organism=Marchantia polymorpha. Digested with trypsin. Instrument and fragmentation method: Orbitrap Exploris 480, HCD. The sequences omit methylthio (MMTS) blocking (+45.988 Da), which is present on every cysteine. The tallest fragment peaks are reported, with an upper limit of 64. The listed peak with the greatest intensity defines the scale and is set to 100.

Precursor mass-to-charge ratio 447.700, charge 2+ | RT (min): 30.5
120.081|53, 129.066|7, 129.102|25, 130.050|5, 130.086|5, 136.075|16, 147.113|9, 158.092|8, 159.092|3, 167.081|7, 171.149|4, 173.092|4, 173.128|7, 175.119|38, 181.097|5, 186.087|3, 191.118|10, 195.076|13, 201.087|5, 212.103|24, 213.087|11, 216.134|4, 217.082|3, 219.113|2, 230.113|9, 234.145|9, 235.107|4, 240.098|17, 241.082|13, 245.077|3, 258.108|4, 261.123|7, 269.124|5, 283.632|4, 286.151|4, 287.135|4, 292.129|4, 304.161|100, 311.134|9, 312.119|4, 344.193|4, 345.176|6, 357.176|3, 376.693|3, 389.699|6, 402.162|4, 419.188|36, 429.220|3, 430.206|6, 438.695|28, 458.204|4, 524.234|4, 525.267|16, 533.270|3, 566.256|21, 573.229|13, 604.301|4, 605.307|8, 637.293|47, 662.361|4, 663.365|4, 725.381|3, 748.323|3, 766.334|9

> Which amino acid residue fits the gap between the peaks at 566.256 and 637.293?
The gap is 71.037, which matches alanine (A), residue mass 71.037.

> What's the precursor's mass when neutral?
Subtract 1.00728 from the m/z and multiply the result by 2: 893.385 Da.

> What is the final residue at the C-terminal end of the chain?
Arginine (R)

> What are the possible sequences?
QEAFDER
Confidence in the match: 99%

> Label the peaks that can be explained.
- Imm-F, 120.081
- y1-NH3+, 158.092
- internal EA-CO, 173.092
- y1+, 175.119
- internal AF-CO, 191.118
- internal EA, 201.087
- internal DE-CO, 217.082
- internal AF, 219.113
- a2+, 230.113
- b2-H2O+, 240.098
- b2-NH3+, 241.082
- internal DE, 245.077
- b2+, 258.108
- y4++, 283.632
- y2-H2O+, 286.151
- y2-NH3+, 287.135
- y2+, 304.161
- b3-H2O+, 311.134
- b3-NH3+, 312.119
- y3-NH3+, 402.162
- y3+, 419.188
- parent-H2O++, 438.695
- b4-H2O+, 458.204
- y4+, 566.256
- b5-H2O+, 573.229
- y5+, 637.293
- y6-H2O+, 748.323
- y6+, 766.334

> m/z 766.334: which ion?
mz=766.334; ion=y6+; description=the last 6 residues (EAFDER), charge 1+